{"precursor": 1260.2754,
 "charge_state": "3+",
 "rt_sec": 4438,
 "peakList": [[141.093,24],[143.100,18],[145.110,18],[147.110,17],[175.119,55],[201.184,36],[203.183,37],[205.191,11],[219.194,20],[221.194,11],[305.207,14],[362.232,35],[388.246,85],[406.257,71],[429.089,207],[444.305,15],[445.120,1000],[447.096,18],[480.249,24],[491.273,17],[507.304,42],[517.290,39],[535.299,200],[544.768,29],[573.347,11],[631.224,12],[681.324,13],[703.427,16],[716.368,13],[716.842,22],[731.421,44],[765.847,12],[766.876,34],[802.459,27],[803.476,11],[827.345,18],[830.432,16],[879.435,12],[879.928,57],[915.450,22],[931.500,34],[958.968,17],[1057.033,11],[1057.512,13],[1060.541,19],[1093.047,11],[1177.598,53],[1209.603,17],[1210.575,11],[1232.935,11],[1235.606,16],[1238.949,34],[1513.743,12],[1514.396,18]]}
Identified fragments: y1 at 175.119, y3 at 444.305, y4 at 573.347, y6 at 830.432, y7(2+) at 480.249, y8(2+) at 544.768, y11(2+) at 716.368, y12(2+) at 766.876, y14(2+) at 879.928, y15(2+) at 915.450, y16(2+) at 958.968, y21(2+) at 1209.603, b1 at 406.257, b2 at 535.299, b4 at 731.421, b5 at 802.459, b6 at 931.500, b7 at 1060.541, y21-CH4SO(2+) at 1177.598, b2-H2O at 517.290, b12-H2O at 1513.743, a2 at 507.304, a4 at 703.427, parent-CH4SO(3+) at 1238.949, cleaved tag at 305.207, b5+i at 803.476
Candidate: (itraq8)-TEPVAEEGEDAVAM(ox)LSAPETLTEEEQEELRR
How sure: secure
Formula: C150[13C]7H256N41[15N]O63S; Precursor mass error: -0.0 ppm; Bonds covered: 18 of 30; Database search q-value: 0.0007; Measured neutral mass: 3777.804 Da; Stretches of unproven order: P3-V4, G8-D10, A11-L15, P18-E19, L21-E23, Q26-E27, L29-R30

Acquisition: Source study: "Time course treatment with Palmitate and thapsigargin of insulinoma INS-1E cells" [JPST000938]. Organism(s): Rattus rattus. The sample: material: INS-1E insulinoma cells; strain: INS-1E. The digest was prepared with trypsin. Tandem mass spectra were obtained on LTQ Orbitrap Velos by means of HCD fragmentation.